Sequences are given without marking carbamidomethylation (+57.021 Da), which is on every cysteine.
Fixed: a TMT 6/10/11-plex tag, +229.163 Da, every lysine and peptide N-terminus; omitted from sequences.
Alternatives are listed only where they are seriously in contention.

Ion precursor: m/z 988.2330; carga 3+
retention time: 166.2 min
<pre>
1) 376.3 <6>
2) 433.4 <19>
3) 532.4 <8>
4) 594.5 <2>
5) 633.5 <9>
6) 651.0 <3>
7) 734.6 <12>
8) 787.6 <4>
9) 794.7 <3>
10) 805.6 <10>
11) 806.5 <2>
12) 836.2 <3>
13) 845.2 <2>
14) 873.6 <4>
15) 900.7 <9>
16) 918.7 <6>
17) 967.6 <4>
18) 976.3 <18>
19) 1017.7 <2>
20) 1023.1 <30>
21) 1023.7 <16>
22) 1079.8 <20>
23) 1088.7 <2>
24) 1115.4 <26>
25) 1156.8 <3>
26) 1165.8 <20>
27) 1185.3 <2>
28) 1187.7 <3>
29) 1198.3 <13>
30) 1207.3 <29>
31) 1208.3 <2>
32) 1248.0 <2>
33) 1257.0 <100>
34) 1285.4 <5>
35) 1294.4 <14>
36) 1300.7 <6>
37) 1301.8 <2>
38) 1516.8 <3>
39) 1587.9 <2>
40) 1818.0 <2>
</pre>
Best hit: AAFQIISQVISEATEQVLATTVGK
Estimated confidence: 0.99
Could also be: none close
Modified residues: only the fixed ones
Chemical formula: C127[13C]8H226N30[15N]2O41
Monoisotopic mass: 2961.6792 Da
Species: Homo sapiens
Measured neutral mass: 2961.677 Da
Interpreted peaks: b22-H2O^2 1257.0 | b17^2 1023.1 | b21-H2O^2 1207.3 | b19^2 1115.4 | b20^2 1165.8 | b18^2 1079.8 | y2 433.4 | b23^2 1294.4 | y5 734.6 | y6 805.6 | y4 633.5 | b15-H2O^2 or y7-H2O 900.7 | y3 532.4 | b10 1300.7 | y1 376.3 | y7 918.7 | b23-H2O^2 1285.4 | b6 873.6 | y6-H2O 787.6 | b20-H2O^2 1156.8 | b10^2 651.0 | b9 1187.7 | b12 1516.8 | b14-H2O^2 836.2 | b13^2 794.7 | b9^2 594.5 | b15 1818.0 | b8 1088.7 | b13 1587.9 | y6 M+1 806.5 | b10 M+1 1301.8 | y8 1017.7

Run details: The sample under study is from Homo sapiens. Cleavage enzyme: trypsin. The instrument was Orbitrap Fusion Lumos, and the fragmentation method was CID. Expect fragment mass errors of up to 0.5 m/z.